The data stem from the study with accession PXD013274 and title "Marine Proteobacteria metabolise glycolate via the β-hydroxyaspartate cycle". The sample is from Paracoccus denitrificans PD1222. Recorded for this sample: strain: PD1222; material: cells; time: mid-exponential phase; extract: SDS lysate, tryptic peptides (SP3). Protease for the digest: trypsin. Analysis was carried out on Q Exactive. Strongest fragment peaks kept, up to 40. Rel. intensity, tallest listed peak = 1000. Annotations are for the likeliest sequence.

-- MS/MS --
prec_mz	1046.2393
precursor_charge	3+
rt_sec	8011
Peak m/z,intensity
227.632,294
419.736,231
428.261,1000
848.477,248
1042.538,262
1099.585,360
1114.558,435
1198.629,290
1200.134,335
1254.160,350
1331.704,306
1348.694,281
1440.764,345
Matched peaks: 428.26 = y4, 848.48 = y8, 1114.56 = y10, 1440.76 = y13, 1042.54 = y19²⁺, 1198.63 = y23²⁺, 1254.16 = y24-NH3²⁺
Putative peptide: VLLSSLQGAAITSVQIDNVLHEFSSVPGVR
P(correct): 60%
Other contenders: another sequence or form (40%)
Measured neutral mass: 3135.696 Da